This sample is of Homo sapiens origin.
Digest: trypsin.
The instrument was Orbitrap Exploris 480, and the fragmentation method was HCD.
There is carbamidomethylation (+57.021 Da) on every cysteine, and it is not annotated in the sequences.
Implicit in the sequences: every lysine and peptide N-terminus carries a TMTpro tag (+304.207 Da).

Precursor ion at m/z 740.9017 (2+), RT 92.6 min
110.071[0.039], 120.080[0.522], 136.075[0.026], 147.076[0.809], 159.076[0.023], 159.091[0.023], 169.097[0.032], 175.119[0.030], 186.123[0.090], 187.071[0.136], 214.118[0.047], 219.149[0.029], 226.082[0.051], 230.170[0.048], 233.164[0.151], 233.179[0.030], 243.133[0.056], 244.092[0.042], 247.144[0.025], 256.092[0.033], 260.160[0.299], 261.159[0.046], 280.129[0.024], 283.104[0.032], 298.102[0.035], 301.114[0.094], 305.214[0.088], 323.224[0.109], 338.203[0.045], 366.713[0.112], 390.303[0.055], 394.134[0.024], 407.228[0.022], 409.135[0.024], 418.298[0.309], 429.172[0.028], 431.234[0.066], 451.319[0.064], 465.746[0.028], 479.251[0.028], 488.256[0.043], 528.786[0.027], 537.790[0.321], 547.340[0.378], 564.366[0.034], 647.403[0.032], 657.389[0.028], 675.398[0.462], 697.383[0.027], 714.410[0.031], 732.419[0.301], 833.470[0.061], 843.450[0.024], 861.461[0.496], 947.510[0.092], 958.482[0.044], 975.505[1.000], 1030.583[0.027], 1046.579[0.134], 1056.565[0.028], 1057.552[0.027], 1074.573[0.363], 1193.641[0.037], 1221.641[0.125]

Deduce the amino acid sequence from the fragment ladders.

Precursor neutral mass is 1479.789 Da (m/z 740.9017, charge state 2+).

Series: y; read from: C-terminus; start: water plus a proton (19.018):
y1 147.076: +128.058 = Q
y2 260.160: +113.084 = L/I
y3 407.228: +147.068 = F
MH+ - last y ion: 1073.57 = an unassigned stretch

b series | from N-terminus | start H+ (1.007):
b1 418.298: +417.291 = L/I with the terminal +304.21
b2 547.340: +129.042 = E
b3 675.398: +128.058 = Q
b4 732.419: +57.021 = G
b5 861.461: +129.042 = E
b6 975.505: +114.044 = N
b7 1074.573: +99.068 = V
b8 1221.641: +147.068 = F
Taking water and the last b ion from MH+ leaves 241.14 = perhaps L/I + Q (order unknown)

Sequence matched: LEQGENVFLQ (theoretical mass 1479.789 Da). The masses do not tell L from I, so that choice is not read from the ladders.

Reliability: 99%
Annotation: {"imm F": 120.080, "y1": 147.076, "internal GE-CO": 159.076, "internal NV-CO": 186.123, "internal GE": 187.071, "internal NV": 214.118, "internal VF-CO": 219.149, "internal EN-H2O": 226.082, "internal FL-CO": 233.164, "y2-NH3": 243.133, "internal EN": 244.092, "internal VF": 247.144, "y2": 260.160, "internal FL": 261.159, "internal GEN-H2O": 283.104, "internal GEN": 301.114, "cleaved tag": 305.214, "a1": 390.303, "y3": 407.228, "b1": 418.298, "internal QGEN": 429.172, "b2": 547.340, "a3": 647.403, "b3-H2O": 657.389, "b3": 675.398, "b4-H2O": 714.410, "b4": 732.419, "a5": 833.470, "b5-H2O": 843.450, "b5": 861.461, "a6": 947.510, "b6-NH3": 958.482, "b6": 975.505, "a7": 1046.579, "b7-H2O": 1056.565, "b7-NH3": 1057.552, "b7": 1074.573, "a8": 1193.641, "b8": 1221.641}